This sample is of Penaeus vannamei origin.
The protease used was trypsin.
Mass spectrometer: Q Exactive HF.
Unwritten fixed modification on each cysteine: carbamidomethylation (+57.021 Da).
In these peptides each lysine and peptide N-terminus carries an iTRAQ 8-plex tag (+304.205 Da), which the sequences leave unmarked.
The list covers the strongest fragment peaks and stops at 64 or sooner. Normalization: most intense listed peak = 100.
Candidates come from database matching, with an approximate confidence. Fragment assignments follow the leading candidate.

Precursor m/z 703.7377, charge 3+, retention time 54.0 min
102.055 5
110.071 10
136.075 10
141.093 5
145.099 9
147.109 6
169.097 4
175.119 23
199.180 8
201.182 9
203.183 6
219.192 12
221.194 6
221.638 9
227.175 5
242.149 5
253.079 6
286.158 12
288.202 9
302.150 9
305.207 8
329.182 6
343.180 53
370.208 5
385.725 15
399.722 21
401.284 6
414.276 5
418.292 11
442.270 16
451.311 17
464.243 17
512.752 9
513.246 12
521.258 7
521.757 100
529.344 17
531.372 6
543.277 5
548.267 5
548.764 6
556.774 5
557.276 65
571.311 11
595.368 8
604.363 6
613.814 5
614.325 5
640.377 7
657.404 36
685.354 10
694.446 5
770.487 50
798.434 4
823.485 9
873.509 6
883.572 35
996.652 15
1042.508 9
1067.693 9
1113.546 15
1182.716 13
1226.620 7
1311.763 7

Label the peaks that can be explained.
mz,ion
175.119,y1 +R
288.202,y2 +L
401.284,y3 +L
529.344,y4 +Q
657.404,y5 +Q
770.487,y6 +L
883.572,y7 +L
996.652,y8 +L
1067.693,y9 +A
1182.716,y10 +D
1311.763,y11 +E
442.270,b1 +H
221.638,b1(2+)
571.311,b2 +E
286.158,b2(2+)
685.354,b3 +N
343.180,b3(2+)
798.434,b4 +L
399.722,b4(2+)
464.243,b5(2+) +E
1042.508,b6 +D
521.757,b6(2+)
1113.546,b7 +A
557.276,b7(2+)
1226.620,b8 +L
613.814,b8(2+)
640.377,y5-NH3
512.752,b6-H2O(2+)
513.246,b6-NH3(2+)
548.267,b7-H2O(2+)
548.764,b7-NH3(2+)
414.276,a1
199.180,int(LL-CO)
227.175,int(LL)
242.149,int(LQ)
370.208,int(LQQ)
102.055,immonium E
110.071,immonium H

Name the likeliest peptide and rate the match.
HENLEDALLLQQLLR, 99%

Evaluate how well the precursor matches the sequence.
Compared with the calculated m/z (703.7372), the error amounts to +0.8 ppm.

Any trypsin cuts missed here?
No missed cleavages.

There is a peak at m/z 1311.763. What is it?
m/z 1311.763 = y11; the last 11 residues (EDALLLQQLLR), charge 1+.